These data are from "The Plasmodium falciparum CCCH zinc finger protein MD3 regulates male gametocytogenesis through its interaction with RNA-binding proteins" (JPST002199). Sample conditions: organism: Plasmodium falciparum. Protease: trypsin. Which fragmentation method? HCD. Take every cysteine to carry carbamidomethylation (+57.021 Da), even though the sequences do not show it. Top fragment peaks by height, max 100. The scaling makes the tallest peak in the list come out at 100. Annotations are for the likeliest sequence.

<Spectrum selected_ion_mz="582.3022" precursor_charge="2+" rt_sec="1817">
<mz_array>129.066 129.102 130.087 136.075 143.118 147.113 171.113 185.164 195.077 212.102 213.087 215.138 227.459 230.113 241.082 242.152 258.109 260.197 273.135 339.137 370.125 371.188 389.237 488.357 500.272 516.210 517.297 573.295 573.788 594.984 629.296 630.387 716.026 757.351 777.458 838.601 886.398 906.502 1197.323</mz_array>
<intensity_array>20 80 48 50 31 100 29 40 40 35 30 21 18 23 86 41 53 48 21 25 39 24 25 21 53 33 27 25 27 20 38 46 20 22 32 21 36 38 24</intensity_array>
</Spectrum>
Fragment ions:
  147.113 y1 +K
  260.197 y2 +I
  389.237 y3 +E
  517.297 y4 +Q
  630.387 y5 +L
  777.458 y6 +F
  906.502 y7 +E
  258.109 b2 +QE
  129.102 y1-H2O
  130.087 y1-NH3
  500.272 y4-NH3
  241.082 b2-NH3
  370.125 b3-NH3
  516.210 b4-H2O
  629.296 b5-H2O
  757.351 b6-H2O
  886.398 b7-H2O
  230.113 a2
  573.295 p-H2O^2
  573.788 p-NH3^2
  242.152 int LQ
Potential peptides:
* QEEFLQEIK [confident, 99%]
Mass error: +2.4 ppm; Cleavages seen: 7 of 8; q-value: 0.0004; Precursor neutral mass: 1162.590 Da; Order not fixed by the main ion series: Q1-E2